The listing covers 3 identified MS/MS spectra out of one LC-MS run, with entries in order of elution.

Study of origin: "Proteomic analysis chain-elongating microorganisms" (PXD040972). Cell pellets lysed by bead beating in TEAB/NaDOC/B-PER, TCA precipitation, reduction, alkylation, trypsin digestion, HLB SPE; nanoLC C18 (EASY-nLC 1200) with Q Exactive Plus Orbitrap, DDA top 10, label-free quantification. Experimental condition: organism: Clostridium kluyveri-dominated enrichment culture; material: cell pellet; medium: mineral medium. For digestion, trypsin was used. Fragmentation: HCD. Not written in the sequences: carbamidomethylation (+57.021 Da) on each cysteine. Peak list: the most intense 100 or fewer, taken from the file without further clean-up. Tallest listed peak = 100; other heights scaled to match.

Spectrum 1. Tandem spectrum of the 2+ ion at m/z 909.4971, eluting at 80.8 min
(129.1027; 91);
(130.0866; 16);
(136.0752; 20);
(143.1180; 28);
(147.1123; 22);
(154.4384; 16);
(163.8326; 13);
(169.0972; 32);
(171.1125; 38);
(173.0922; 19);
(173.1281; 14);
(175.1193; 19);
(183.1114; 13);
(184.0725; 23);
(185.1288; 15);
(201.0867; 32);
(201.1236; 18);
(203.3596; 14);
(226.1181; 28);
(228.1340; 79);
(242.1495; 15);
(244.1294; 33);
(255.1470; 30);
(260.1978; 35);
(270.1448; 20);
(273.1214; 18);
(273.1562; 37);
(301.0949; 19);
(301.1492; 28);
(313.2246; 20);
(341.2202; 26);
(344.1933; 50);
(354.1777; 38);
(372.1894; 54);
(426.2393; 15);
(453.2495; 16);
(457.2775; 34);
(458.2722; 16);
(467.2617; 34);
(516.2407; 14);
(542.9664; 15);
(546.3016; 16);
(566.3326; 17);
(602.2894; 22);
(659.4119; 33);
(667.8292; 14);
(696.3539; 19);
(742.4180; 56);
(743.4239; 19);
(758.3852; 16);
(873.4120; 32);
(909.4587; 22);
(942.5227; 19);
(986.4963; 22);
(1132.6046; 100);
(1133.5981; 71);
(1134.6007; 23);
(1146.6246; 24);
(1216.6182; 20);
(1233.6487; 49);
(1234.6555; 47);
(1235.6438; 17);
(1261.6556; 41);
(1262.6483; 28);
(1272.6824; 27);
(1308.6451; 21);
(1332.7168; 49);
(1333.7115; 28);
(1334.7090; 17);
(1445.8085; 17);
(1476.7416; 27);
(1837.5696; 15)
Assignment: GSGVAIVTPFNDKGVDLK selected as M+1 [0.90]
Intensity explained: 52% | Cleavages seen: 8 of 17 | Residues the ladder does not order: G1-V4, P9-D12, K13-D16
Identified fragments: {"129.1027": "y1-H2O", "130.0866": "y1-NH3", "147.1123": "y1", "184.0725": "b3-H2O", "226.1181": "internal SGV-H2O", "228.1340": "internal GVA", "244.1294": "internal SGV", "260.1978": "y2", "273.1562": "a4", "301.1492": "b4", "341.2202": "internal GVAI", "344.1933": "a5", "354.1777": "b5-H2O", "372.1894": "b5", "467.2617": "b6-H2O", "566.3326": "b7-H2O", "659.4119": "y6", "1132.6046": "y10", "1133.5981": "y10 isotope", "1134.6007": "y10 2nd isotope", "1216.6182": "y11-NH3", "1233.6487": "y11", "1234.6555": "y11 isotope", "1332.7168": "y12", "1333.7115": "y12 isotope", "1334.7090": "y12 2nd isotope", "1445.8085": "y13"}

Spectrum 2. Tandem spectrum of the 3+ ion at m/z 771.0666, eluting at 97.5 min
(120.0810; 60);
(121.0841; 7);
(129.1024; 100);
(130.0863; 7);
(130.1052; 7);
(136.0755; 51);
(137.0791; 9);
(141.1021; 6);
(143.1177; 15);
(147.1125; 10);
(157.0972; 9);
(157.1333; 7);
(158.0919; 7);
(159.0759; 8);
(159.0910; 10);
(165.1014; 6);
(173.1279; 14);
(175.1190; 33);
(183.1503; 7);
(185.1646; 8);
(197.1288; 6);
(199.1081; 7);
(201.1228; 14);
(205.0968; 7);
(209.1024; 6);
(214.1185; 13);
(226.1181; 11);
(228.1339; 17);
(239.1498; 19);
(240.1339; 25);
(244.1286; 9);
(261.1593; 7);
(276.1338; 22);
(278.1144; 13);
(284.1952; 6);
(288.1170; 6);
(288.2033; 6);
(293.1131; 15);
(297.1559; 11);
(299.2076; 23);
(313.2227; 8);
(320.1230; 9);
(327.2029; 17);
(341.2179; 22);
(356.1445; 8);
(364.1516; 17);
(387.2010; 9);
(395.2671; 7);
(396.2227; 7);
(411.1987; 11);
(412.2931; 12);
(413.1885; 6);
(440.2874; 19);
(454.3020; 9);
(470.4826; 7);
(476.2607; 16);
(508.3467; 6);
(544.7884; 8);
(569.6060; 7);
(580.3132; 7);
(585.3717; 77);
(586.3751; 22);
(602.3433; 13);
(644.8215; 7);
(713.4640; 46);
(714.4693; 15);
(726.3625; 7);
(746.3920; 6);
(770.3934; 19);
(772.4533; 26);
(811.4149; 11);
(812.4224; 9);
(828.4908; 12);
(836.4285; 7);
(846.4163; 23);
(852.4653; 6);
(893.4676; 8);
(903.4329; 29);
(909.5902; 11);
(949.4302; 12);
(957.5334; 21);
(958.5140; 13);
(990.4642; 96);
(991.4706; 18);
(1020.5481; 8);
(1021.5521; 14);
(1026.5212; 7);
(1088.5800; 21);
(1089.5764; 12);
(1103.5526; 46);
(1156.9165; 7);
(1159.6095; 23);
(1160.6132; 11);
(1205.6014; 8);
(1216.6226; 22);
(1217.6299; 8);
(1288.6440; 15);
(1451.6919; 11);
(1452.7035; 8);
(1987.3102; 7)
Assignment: QKGDFIGIYEAMEDKPVTIR selected as M+1 [0.99]
Intensity explained: 41% | Cleavages seen: 12 of 19 | Residues the ladder does not order: Q1-I6, P16-T18
Identified fragments: {"120.0810": "b2-H2O++", "136.0755": "immonium Y", "137.0791": "immonium Y isotope", "158.0919": "y1-NH3", "175.1190": "y1", "239.1498": "b2-H2O", "240.1339": "b2-NH3", "284.1952": "internal IGI", "288.2033": "y2", "297.1559": "b3-NH3", "320.1230": "internal GDF", "364.1516": "internal YEA", "411.1987": "b4-H2O", "544.7884": "y9++", "580.3132": "y10++", "585.3717": "y5", "586.3751": "y5 isotope", "644.8215": "y11++", "713.4640": "y6", "714.4693": "y6 isotope", "726.3625": "y12++", "746.3920": "b7", "811.4149": "y14++", "828.4908": "y7", "903.4329": "b16-NH3++", "957.5334": "y8", "1088.5800": "y9", "1089.5764": "y9 isotope", "1159.6095": "y10", "1160.6132": "y10 isotope", "1205.6014": "b11-NH3", "1288.6440": "y11", "1451.6919": "y12", "1452.7035": "y12 isotope"}

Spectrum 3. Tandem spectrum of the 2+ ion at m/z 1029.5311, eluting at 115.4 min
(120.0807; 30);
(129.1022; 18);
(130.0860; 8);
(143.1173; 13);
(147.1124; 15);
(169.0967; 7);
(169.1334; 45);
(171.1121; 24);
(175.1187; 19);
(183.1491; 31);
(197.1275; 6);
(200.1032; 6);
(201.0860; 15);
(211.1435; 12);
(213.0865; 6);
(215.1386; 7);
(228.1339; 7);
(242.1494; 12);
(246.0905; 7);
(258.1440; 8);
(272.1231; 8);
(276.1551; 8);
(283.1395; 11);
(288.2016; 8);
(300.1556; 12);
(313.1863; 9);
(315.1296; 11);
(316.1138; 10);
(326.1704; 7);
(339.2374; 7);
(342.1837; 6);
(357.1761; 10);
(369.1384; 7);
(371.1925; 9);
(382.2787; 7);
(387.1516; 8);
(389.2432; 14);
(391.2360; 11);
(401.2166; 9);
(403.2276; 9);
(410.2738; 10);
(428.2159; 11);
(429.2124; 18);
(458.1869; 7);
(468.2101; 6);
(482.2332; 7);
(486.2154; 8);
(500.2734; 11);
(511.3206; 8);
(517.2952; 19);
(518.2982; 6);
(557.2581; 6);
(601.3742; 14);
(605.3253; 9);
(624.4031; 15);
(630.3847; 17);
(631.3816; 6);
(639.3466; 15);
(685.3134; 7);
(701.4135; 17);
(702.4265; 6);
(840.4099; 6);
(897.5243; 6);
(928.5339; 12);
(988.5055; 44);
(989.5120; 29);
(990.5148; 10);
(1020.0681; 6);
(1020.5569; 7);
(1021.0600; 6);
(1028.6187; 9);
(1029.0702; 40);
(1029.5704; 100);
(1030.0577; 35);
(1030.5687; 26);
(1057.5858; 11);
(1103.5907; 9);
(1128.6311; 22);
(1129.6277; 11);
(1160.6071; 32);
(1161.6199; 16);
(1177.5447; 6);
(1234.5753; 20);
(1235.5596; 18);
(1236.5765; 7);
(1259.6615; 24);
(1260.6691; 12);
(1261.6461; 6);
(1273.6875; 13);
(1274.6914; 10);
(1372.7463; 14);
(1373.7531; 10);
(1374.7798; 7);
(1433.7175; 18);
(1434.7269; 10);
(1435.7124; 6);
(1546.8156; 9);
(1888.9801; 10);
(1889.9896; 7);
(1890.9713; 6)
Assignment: VAEADAQLMAENIALQLEK selected as M+1 [0.99]
Intensity explained: 30% | Cleavages seen: 16 of 18 | Residues the ladder does not order: V1-A2, N12-I13
Identified fragments: {"129.1022": "y1-H2O", "130.0860": "y1-NH3", "143.1173": "a2", "147.1124": "y1", "171.1121": "b2", "258.1440": "y2-H2O", "272.1231": "internal AEA", "276.1551": "y2", "300.1556": "b3", "313.1863": "internal AQL", "315.1296": "internal DAQ", "316.1138": "internal EAD", "357.1761": "internal ENI", "371.1925": "b4", "387.1516": "internal AEAD", "389.2432": "y3", "428.2159": "internal DAQL", "468.2101": "b5-H2O", "486.2154": "b5", "500.2734": "y4-NH3", "517.2952": "y4", "518.2982": "y4 isotope", "557.2581": "b6", "630.3847": "y5", "685.3134": "b7", "701.4135": "y6", "928.5339": "y8", "1057.5858": "y9", "1128.6311": "y10", "1129.6277": "y10 isotope", "1259.6615": "y11", "1260.6691": "y11 isotope", "1372.7463": "y12", "1373.7531": "y12 isotope"}